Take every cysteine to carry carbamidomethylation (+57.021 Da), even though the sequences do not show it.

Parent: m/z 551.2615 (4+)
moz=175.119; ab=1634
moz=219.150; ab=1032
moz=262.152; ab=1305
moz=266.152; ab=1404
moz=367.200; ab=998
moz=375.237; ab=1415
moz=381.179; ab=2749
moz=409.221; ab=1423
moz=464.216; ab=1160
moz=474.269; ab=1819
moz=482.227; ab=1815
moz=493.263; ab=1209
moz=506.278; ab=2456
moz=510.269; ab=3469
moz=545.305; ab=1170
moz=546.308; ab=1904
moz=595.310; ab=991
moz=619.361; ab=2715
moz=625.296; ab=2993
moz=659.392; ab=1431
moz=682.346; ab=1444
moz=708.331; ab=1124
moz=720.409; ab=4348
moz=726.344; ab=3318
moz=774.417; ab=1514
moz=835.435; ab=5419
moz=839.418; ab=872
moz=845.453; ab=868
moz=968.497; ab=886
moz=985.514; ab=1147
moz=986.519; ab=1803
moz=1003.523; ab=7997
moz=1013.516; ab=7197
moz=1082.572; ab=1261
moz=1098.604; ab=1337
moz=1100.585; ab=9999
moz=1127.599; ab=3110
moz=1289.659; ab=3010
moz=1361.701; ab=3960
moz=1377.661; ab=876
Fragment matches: a2 219.150, y7^2+ 464.216, y11 1377.661
Candidates: {"VFTCSVMHEALHNHYTQK": 0.45}
Observed mass: 2201.017 Da

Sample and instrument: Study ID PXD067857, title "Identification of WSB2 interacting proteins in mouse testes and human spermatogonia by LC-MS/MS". The study's record names Homo sapiens and Mus musculus. Conditions of this sample: material: testis lysate; treatment: anti-WSB2 pull-down. enzyme=trypsin. Measured on Orbitrap Fusion Lumos. The peak lists were processed by MaxQuant, which moves fragments of known charge to their 1+ m/z.